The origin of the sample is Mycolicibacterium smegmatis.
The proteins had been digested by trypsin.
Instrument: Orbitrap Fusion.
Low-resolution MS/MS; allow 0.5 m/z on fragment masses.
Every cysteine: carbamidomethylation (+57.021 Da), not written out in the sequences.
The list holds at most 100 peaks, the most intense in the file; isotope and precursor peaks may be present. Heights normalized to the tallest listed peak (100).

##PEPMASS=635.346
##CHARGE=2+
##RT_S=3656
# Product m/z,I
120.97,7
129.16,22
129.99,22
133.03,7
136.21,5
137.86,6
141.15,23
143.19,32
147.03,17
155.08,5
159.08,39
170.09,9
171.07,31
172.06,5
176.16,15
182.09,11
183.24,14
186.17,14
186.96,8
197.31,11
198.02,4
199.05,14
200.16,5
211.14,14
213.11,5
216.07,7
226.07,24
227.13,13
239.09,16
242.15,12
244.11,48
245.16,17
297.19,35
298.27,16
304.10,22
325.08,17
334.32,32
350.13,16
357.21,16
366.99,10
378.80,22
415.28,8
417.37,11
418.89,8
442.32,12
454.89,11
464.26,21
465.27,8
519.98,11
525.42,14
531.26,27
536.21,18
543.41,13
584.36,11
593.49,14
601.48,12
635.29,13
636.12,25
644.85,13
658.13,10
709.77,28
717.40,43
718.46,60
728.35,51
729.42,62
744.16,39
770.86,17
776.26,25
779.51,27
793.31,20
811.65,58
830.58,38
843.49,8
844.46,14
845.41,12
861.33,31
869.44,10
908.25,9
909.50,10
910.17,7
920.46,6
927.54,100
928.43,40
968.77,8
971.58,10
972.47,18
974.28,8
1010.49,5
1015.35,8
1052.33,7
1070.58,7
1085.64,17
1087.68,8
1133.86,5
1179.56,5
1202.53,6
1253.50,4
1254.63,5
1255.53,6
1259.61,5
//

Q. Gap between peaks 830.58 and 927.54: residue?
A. The spacing comes out at 96.96. That corresponds to proline (P), residue mass 97.05.

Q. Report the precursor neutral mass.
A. Neutral mass: 1268.677 Da; formula: (m/z − 1.00728) × 2.

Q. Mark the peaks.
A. a(2)+ or y(1)-H2O+ (129.16); y(1)+ (147.03); Imm-W (159.08); a(3)+ (216.07); b(3)-H2O+ or y(2)-H2O+ (226.07); b(3)+ or y(2)+ (244.11); y(8)++ (464.26); y(4)+ (531.26); y(6)+ (717.40); y(7)+ (830.58); y(8)-H2O+ (909.50); y(8)+ (927.54); y(8)+ iso1 (928.43)

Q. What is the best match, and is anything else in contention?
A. VGSVPIGEWTPK [99%]

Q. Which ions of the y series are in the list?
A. y1, y4, y6, y7 and y8.

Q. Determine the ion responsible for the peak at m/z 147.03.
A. The peak at m/z 147.03 belongs to y(1)+, i.e. the last residue (K), charge 1+.